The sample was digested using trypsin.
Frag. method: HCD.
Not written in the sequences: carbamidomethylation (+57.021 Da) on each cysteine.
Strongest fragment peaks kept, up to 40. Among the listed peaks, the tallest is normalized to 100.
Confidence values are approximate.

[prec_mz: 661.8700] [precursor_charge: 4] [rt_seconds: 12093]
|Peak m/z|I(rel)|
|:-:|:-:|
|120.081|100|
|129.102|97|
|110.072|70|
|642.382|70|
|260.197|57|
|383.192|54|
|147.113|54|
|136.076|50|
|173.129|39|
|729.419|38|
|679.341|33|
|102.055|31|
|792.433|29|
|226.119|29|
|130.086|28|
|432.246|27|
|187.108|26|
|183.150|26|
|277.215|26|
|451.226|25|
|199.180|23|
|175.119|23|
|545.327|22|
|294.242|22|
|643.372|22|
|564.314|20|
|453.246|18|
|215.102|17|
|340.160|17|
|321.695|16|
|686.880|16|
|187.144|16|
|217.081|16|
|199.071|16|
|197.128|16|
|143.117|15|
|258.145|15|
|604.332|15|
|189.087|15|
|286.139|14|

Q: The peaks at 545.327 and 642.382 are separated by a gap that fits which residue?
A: They sit 97.055 apart, and that matches proline (P) (residue mass 97.053).

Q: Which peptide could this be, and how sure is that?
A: DVVHLDLKPQNILLTSESPLGDIK
Probability: 99%

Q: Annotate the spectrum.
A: 102.055 is immonium E, 110.072 is immonium H, 129.102 is y1-18, 130.086 is y1-17, 147.113 is y1, 187.108 is a2, 189.087 is TS internal, 199.071 is SE-18 internal, 215.102 is b2, 217.081 is SE internal, 226.119 is b4^2, 260.197 is y2, 286.139 is LGD internal, 321.695 is y6^2, 340.160 is PQN internal, 383.192 is PLGD internal, 432.246 is y4, 451.226 is b4, 453.246 is PQNI internal, 545.327 is y5, 564.314 is b5, 642.382 is y6, 679.341 is b6, 686.880 is b12^2, 729.419 is y7, 792.433 is b7

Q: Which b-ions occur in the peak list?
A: b2, b4, b5, b6, b7 and b12.

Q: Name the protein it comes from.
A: Serine/threonine-protein kinase 17A (STK17A, Q9UEE5), residues 181 to 204.